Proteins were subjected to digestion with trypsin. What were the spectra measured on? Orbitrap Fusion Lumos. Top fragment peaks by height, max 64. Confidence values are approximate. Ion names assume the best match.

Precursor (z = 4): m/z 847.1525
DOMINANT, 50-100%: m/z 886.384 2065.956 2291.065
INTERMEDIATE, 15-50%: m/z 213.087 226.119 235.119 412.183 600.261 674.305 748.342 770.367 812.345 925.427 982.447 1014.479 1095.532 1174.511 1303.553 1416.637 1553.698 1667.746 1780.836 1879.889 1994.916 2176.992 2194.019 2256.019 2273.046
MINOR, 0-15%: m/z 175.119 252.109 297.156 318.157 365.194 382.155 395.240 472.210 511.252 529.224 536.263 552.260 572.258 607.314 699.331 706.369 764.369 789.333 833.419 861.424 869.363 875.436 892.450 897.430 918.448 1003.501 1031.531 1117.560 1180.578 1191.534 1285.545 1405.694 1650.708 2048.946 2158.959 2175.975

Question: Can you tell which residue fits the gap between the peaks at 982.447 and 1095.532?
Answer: The interval measures 113.085 and matches leucine or isoleucine (L/I), residue mass 113.084.

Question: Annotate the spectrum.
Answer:
175.119  y_1
472.210  y_3
674.305  y_5
789.333  y_6
886.384  y_7
1014.479  y_8
1174.511  y_9
1303.553  y_10
1416.637  y_11
1553.698  y_12
1667.746  y_13
1780.836  y_14
1879.889  y_15
1994.916  y_16
2065.956  y_17
2194.019  y_18
2291.065  y_19
764.369  y_19^3+
552.260  b_5
699.331  b_6
770.367  b_7
982.447  b_9
1095.532  b_10
869.363  y_7-17
1285.545  y_10-18
1650.708  y_13-17
2048.946  y_17-17
2176.992  y_18-17
2273.046  y_19-18
706.369  b_7-64
918.448  b_9-64
1031.531  b_10-64
213.087  internal PD
226.119  internal PQ
235.119  internal PH
252.109  internal NH
297.156  internal PQA
365.194  internal INH
382.155  internal PHM(ox)
412.183  internal PQAD
511.252  internal PQADV
529.224  internal PHM(ox)F
600.261  internal PHM(ox)FA

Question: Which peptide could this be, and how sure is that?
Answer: {"AVPHM(ox)FAPDIPQADVINHLEC(cam)KPDTTHC(cam)R": "near certain"}

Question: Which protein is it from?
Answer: Uncharacterized protein (g.25157, A0A1B6EMT4, Cuerna arida), residues 61 to 89.